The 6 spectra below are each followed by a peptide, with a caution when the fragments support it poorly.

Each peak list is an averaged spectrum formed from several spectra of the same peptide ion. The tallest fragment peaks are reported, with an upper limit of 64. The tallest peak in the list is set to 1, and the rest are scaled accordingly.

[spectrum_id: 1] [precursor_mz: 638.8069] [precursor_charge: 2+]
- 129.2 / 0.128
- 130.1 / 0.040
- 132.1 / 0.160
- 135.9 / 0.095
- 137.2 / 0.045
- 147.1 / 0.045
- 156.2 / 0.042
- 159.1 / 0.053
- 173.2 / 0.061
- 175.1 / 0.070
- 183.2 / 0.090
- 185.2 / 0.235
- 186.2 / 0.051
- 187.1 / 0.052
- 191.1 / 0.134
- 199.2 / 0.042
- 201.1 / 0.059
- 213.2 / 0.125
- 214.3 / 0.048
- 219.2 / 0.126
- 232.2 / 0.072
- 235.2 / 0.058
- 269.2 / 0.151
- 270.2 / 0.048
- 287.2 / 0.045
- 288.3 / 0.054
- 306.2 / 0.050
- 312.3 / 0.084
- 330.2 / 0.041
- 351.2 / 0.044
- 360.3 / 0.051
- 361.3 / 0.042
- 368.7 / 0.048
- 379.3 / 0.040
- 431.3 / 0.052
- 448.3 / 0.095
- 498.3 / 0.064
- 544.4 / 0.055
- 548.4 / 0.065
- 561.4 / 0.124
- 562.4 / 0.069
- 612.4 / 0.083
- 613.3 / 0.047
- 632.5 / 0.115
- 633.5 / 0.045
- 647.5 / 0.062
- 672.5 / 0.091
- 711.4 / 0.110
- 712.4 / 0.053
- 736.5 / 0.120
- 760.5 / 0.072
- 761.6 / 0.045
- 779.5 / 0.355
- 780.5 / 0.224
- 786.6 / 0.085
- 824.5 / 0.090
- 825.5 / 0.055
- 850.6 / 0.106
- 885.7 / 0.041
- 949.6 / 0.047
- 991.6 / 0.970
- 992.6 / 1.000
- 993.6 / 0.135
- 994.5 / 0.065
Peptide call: FASM(+15.99)LVNFM(+15.99)GK
How sure: firm
Could also be: none in contention
Peak annotations:
y1: 147.1
y3: 351.2
y4: 498.3
y5: 612.4
y6: 711.4
y7: 824.5
b2: 219.2
b3: 306.2
b7: 779.5
y1-H2O: 129.2
y2-NH3: 187.1
b2-H2O: 201.1
b3-H2O: 288.3
b5-H2O: 548.4
b6-H2O: 647.5
a2: 191.1
y6 M+1: 712.4
b7 M+1: 780.5
y7 M+1: 825.5

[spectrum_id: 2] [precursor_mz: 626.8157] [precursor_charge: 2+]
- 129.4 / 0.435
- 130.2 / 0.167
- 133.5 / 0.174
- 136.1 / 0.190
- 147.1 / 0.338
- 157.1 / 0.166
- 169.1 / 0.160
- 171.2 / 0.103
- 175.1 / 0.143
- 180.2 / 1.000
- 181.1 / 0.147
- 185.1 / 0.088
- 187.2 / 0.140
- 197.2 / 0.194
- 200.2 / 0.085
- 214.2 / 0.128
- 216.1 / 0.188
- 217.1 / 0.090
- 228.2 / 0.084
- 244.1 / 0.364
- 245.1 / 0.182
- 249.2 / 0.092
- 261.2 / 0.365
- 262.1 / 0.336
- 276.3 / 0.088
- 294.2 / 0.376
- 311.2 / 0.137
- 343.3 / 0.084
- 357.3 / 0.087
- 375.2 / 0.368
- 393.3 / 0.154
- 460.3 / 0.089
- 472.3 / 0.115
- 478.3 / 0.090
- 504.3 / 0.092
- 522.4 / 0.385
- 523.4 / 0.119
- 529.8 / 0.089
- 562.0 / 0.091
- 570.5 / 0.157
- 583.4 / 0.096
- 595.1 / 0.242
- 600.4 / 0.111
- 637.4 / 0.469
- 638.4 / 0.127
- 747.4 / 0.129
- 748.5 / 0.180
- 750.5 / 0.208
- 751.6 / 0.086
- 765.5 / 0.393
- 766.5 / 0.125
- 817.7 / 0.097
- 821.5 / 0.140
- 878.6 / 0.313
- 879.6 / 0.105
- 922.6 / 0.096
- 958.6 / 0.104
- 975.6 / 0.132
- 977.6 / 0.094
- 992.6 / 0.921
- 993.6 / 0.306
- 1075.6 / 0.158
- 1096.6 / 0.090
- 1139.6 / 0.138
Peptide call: IM(+15.99)NLQDEVFK
How sure: firm
Could also be: none in contention
Peak annotations:
y1: 147.1
y2: 294.2
y3: 393.3
y4: 522.4
y5: 637.4
y6: 765.5
y7: 878.6
y8: 992.6
y9: 1139.6
y9 2+: 570.5
b2: 261.2
b3: 375.2
y2-H2O: 276.3
y6-H2O: 747.4
y6-NH3: 748.5
b3-H2O: 357.3
a4: 460.3
y4 M+1: 523.4
y5 M+1: 638.4
y6 M+1: 766.5
y7 M+1: 879.6
y8 M+1: 993.6

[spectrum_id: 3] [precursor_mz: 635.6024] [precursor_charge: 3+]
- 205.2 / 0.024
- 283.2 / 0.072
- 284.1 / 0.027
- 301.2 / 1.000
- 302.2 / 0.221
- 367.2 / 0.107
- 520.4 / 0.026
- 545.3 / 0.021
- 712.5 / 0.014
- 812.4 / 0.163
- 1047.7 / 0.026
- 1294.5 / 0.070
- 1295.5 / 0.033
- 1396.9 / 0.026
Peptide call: KGDVES(+79.97)DVES(+79.97)GELVPGK
How sure: good
Could also be: none in contention
Peak annotations:
y3: 301.2
b9 2+: 520.4
b8-H3PO4: 812.4
b12-H3PO4: 1294.5
b12-H3PO4 M+1: 1295.5

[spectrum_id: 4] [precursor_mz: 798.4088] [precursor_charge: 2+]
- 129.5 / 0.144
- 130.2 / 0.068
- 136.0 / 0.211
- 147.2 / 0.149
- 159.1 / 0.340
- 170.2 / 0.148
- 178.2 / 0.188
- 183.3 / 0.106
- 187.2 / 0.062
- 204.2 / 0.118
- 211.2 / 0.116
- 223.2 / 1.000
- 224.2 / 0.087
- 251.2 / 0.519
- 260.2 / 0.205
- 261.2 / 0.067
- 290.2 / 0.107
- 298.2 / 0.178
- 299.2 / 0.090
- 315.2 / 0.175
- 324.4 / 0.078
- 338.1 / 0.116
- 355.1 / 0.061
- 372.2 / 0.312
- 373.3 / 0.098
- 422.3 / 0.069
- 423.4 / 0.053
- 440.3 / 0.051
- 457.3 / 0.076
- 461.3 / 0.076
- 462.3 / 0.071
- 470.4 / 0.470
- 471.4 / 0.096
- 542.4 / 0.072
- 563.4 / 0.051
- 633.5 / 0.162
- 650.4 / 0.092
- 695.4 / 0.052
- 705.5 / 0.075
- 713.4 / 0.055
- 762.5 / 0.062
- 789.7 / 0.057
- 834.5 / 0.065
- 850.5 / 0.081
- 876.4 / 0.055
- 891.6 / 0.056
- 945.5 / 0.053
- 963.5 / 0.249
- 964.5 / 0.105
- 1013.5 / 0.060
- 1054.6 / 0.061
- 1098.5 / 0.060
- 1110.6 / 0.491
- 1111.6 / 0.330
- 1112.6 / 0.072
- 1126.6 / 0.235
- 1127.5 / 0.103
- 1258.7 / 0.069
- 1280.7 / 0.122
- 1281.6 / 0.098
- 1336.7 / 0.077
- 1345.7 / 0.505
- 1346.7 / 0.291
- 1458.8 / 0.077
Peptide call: HISGFYEEYPILK
How sure: firm
Could also be: none in contention
Peak annotations:
y1: 147.2
y2: 260.2
y4: 470.4
y5: 633.5
y6: 762.5
y7: 891.6
y8: 1054.6
y10: 1258.7
y11: 1345.7
y12: 1458.8
b2: 251.2
b3: 338.1
b5: 542.4
b6: 705.5
b7: 834.5
b8: 963.5
b9: 1126.6
b11: 1336.7
y1-NH3: 130.2
b8-H2O: 945.5
a2: 223.2
a9: 1098.5
parent-H2O 2+: 789.7
immonium Y: 136.0
y4 M+1: 471.4
b8 M+1: 964.5
b9 M+1: 1127.5
y11 M+1: 1346.7

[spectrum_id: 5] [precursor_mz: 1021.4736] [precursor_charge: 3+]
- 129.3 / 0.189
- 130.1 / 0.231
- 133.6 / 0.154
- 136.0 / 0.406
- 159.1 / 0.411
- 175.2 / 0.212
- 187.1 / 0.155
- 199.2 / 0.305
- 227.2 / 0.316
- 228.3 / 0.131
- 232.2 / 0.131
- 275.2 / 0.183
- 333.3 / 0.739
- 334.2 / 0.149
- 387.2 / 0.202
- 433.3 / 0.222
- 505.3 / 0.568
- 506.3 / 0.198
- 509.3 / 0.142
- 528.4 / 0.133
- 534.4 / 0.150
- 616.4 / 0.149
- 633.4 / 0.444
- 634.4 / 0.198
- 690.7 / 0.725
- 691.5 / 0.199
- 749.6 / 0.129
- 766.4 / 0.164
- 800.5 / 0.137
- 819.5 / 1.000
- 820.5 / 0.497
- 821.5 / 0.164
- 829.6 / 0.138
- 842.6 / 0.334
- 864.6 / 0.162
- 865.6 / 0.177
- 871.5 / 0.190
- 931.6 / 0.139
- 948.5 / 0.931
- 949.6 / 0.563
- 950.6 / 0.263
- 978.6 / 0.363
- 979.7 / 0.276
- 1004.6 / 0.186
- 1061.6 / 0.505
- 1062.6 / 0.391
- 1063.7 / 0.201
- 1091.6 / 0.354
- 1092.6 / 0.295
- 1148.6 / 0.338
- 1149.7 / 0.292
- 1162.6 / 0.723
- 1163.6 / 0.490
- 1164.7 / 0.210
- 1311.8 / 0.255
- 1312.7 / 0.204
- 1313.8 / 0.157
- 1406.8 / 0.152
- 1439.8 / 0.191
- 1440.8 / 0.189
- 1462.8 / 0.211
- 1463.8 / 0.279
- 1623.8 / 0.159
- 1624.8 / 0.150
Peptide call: ILVAGSHADNLGYQC(+57.02)GGWTIEWQ(+0.98)GDTGR
How sure: tentative
Could also be: ILVAGSHADNLGYQ(+0.98)C(+57.02)GGWTIEWQGDTGR, speculative; ILVAGSHADN(+0.98)LGYQC(+57.02)GGWTIEWQGDTGR, speculative
Too few site-determining ions to place the modification firmly.
Peak annotations (best match):
y1: 175.2
y2: 232.2
y3: 333.3
y5: 505.3
y6: 634.4
y7: 820.5
y9: 1062.6
y10: 1163.6
y12: 1406.8
y13: 1463.8
y14: 1623.8
b2: 227.2
b8: 749.6
b10: 978.6
b11: 1091.6
b12: 1148.6
b13: 1311.8
b14: 1439.8
b15 2+: 800.5
y6-H2O: 616.4
a2: 199.2
b9 or y23-H2O 3+: 864.6
immonium Y: 136.0
immonium W: 159.1
y5 M+1: 506.3
y7 M+1: 821.5
b10 M+1: 979.7
y9 M+1: 1063.7
b11 M+1: 1092.6
b12 M+1: 1149.7
y10 M+1: 1164.7
b13 M+1: 1312.7
b14 M+1: 1440.8
y14 M+1: 1624.8

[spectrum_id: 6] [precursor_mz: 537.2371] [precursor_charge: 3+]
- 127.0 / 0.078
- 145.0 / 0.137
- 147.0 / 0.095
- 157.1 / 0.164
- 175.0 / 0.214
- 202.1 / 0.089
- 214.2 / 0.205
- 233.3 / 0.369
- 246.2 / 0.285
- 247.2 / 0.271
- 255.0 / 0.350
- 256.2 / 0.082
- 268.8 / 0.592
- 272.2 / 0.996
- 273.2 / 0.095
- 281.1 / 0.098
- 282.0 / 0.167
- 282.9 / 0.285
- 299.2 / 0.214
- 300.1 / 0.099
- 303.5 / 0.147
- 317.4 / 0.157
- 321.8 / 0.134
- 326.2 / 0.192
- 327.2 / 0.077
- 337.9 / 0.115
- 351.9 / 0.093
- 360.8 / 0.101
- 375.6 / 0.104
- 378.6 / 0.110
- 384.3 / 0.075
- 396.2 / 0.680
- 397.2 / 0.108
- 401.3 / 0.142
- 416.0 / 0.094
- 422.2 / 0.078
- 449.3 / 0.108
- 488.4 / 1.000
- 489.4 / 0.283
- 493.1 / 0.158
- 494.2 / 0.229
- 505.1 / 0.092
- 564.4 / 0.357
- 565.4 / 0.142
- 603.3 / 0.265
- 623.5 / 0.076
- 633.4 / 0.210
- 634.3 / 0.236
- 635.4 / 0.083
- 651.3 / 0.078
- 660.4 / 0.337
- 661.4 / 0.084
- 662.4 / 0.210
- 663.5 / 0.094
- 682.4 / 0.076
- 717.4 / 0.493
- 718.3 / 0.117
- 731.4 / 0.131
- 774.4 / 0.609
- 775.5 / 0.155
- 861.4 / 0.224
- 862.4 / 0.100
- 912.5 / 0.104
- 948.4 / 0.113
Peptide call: GRLS(+79.97)PASSGGGDSEPR
How sure: firm
Could also be: none in contention
Peak annotations:
y1: 175.0
y2: 272.2
y3: 401.3
y4: 488.4
y5: 603.3
y6: 660.4
y7: 717.4
y8: 774.4
y9: 861.4
y10: 948.4
b2: 214.2
b3: 327.2
b4: 494.2
b6: 662.4
y3-NH3: 384.3
y9-H2O 2+: 422.2
b4-H3PO4: 396.2
b6-H3PO4: 564.4
b6-H3PO4 2+: 282.9
b7-H3PO4: 651.3
b7-H3PO4 2+: 326.2
a3: 299.2
a6: 634.3
b4-H3PO4 M+1: 397.2
y4 M+1: 489.4
b6-H3PO4 M+1: 565.4
y6 M+1: 661.4
b6 M+1: 663.5
y8 M+1: 775.5
y9 M+1: 862.4

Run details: Sample source (organism): Zea mays. Fragmented using HCD. Fragment m/z values are accurate only to about 0.5.